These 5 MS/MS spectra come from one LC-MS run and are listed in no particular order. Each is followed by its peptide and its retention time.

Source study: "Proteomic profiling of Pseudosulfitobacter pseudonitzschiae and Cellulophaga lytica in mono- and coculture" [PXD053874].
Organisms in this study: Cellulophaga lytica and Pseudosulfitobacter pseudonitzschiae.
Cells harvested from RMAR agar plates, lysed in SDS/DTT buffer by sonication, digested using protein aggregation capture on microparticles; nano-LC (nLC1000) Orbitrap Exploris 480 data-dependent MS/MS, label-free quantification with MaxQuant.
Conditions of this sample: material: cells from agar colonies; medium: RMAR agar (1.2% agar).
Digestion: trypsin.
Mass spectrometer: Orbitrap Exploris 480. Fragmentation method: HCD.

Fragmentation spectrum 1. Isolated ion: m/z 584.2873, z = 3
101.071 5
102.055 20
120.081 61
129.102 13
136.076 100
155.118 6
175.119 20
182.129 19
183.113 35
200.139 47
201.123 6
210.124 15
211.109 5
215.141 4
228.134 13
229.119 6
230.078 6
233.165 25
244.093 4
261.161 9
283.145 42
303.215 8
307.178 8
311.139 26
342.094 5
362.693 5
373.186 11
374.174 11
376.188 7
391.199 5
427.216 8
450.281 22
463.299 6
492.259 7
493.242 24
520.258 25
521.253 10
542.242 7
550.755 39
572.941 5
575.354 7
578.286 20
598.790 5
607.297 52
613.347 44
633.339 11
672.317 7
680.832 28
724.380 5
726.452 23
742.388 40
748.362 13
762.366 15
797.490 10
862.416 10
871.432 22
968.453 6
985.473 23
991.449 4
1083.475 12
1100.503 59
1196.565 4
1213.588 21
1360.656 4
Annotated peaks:
- 175.119: y1 +R
- 303.215: y2 +K
- 450.281: y3 +F
- 613.347: y4 +Y
- 307.178: y4²⁺
- 742.388: y5 +E
- 871.432: y6 +E
- 985.473: y7 +N
- 493.242: y7²⁺
- 1100.503: y8 +D
- 550.755: y8²⁺
- 1213.588: y9 +I
- 607.297: y9²⁺
- 1360.656: y10 +F
- 680.832: y10²⁺
- 762.366: y11²⁺ +Y
- 228.134: b2 +QV
- 391.199: b3 +Y
- 724.380: y5-H2O
- 362.693: y5-H2O²⁺
- 427.216: y6-H2O²⁺
- 968.453: y7-NH3
- 1083.475: y8-NH3
- 542.242: y8-NH3²⁺
- 1196.565: y9-NH3
- 598.790: y9-NH3²⁺
- 672.317: y10-NH3²⁺
- 210.124: b2-H2O
- 211.109: b2-NH3
- 373.186: b3-H2O
- 374.174: b3-NH3
- 520.258: b4-H2O
- 633.339: b5-H2O
- 748.362: b6-H2O
- 862.416: b7-H2O
- 991.449: b8-H2O
- 101.071: a1
- 200.139: a2
- 578.286: prec-H2O³⁺
- 201.123: int(ID-CO)
- 229.119: int(ID)
- 230.078: int(DN)
- 233.165: int(FI-CO)
- 244.093: int(NE)
- 261.161: int(FI)
- 283.145: int(YF-CO)
- 311.139: int(YF)
- 376.188: int(FID)
- 102.055: E immonium
- 120.081: F immonium
- 136.076: Y immonium
Sequences that fit:
  QVYFIDNEEYFKR - very strong
Recorded at 30.0 min

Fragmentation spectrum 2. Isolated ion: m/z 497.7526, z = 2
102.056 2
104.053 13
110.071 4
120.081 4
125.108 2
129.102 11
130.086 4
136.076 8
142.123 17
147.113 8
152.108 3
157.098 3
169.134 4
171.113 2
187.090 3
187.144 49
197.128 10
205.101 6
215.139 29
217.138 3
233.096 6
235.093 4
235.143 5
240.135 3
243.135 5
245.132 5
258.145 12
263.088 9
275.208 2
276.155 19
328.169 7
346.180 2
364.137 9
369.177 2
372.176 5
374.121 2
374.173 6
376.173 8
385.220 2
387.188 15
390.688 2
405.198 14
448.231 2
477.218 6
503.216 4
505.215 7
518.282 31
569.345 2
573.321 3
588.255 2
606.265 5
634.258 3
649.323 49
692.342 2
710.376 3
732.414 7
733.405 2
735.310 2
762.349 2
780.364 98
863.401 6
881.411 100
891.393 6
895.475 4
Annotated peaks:
- 147.113: y1 +K
- 276.155: y2 +E
- 405.198: y3 +E
- 518.282: y4 +L
- 649.323: y5 +M
- 780.364: y6 +M
- 390.688: y6²⁺
- 881.411: y7 +T
- 215.139: b2 +IT
- 346.180: b3 +M
- 477.218: b4 +M
- 129.102: y1-H2O
- 130.086: y1-NH3
- 258.145: y2-H2O
- 387.188: y3-H2O
- 762.349: y6-H2O
- 863.401: y7-H2O
- 197.128: b2-H2O
- 328.169: b3-H2O
- 187.144: a2
- 205.101: int(TM-CO)
- 217.138: int(ML-CO)
- 233.096: int(TM)
- 235.093: int(MM-CO)
- 243.135: int(LE)
- 245.132: int(ML)
- 263.088: int(MM)
- 364.137: int(TMM)
- 372.176: int(LEE)
- 374.173: int(MLE)
- 376.173: int(MML)
- 503.216: int(MLEE)
- 505.215: int(MMLE)
- 102.056: E immonium
- 104.053: M immonium
Sequences that fit:
  ITMMLEEK - very strong
Recorded at 25.9 min

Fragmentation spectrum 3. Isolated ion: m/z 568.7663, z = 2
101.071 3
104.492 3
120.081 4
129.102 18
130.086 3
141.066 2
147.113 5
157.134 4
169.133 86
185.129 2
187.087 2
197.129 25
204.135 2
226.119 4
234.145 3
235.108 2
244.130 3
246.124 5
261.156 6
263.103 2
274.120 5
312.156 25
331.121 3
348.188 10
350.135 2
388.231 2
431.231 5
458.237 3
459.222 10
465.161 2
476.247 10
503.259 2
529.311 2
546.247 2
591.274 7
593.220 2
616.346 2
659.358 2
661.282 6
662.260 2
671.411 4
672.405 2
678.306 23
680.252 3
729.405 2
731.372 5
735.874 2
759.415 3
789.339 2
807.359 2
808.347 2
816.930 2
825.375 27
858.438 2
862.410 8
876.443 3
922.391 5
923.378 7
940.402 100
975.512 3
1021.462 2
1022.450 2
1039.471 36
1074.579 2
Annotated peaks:
- 147.113: y1 +K
- 261.156: y2 +N
- 348.188: y3 +S
- 476.247: y4 +Q
- 591.274: y5 +D
- 678.306: y6 +S
- 825.375: y7 +F
- 940.402: y8 +D
- 1039.471: y9 +V
- 197.129: b2 +PV
- 312.156: b3 +D
- 459.222: b4 +F
- 661.282: b6 +SD
- 789.339: b7 +Q
- 129.102: y1-H2O
- 130.086: y1-NH3
- 244.130: y2-NH3
- 458.237: y4-H2O
- 807.359: y7-H2O
- 808.347: y7-NH3
- 922.391: y8-H2O
- 923.378: y8-NH3
- 1021.462: y9-H2O
- 1022.450: y9-NH3
- 169.133: a2
- 431.231: a4
- 235.108: int(FS)
- 263.103: int(DF)
- 350.135: int(DFS)
- 465.161: int(DFSD)
- 101.071: Q immonium
- 120.081: F immonium
Sequences that fit:
  PVDFSDQSNK - very strong
Recorded at 31.0 min

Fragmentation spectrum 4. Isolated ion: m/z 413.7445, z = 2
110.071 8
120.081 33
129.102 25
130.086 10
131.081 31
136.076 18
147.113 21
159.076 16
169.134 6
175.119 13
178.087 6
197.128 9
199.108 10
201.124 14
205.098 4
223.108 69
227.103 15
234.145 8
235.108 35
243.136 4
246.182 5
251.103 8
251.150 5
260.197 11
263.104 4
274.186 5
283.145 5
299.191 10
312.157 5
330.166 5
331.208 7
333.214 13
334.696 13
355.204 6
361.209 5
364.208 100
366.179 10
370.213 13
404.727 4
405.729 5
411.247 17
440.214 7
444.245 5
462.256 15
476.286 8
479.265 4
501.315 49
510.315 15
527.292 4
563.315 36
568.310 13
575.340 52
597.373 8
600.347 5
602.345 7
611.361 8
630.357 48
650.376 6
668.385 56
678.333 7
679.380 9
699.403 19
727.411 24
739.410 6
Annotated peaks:
- 175.119: y1 +R
- 331.208: y3 +VG
- 501.315: y5 +GI
- 630.357: y6 +E
- 727.411: y7 +P
- 364.208: y7²⁺
- 197.128: b2 +VP
- 355.204: y7-H2O²⁺
- 169.134: a2
Sequences that fit:
  VPEGIVGR - very strong
Recorded at 16.1 min

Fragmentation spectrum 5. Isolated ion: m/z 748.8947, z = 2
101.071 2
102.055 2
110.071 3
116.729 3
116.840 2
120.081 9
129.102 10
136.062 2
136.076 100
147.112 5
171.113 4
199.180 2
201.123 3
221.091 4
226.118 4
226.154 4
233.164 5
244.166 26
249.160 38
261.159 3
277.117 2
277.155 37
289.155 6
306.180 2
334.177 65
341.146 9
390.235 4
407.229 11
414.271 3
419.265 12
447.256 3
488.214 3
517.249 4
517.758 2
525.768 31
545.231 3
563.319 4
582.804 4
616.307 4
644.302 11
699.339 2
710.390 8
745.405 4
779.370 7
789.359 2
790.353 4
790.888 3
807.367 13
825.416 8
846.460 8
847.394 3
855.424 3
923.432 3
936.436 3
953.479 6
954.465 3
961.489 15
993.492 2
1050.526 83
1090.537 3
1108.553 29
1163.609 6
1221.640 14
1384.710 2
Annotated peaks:
- 147.112: y1 +K
- 244.166: y2 +P
- 407.229: y3 +Y
- 563.319: y5 +GV
- 710.390: y6 +F
- 825.416: y7 +D
- 953.479: y8 +Q
- 1050.526: y9 +P
- 525.768: y9²⁺
- 1163.609: y10 +L
- 171.113: b2 +LG
- 334.177: b3 +Y
- 447.256: b4 +L
- 129.102: y1-H2O
- 226.154: y2-H2O
- 936.436: y8-NH3
- 517.249: y9-NH3²⁺
- 306.180: a3
- 419.265: a4
- 221.091: int(GY)
- 226.118: int(PQ)
- 249.160: int(YL-CO)
- 277.155: int(YL)
- 341.146: int(PQD)
- 488.214: int(PQDF)
- 644.302: int(PQDFGV)
- 101.071: Q immonium
- 120.081: F immonium
- 136.076: Y immonium
Sequences that fit:
  LGYLPQDFGVYPK - very strong
Recorded at 36.7 min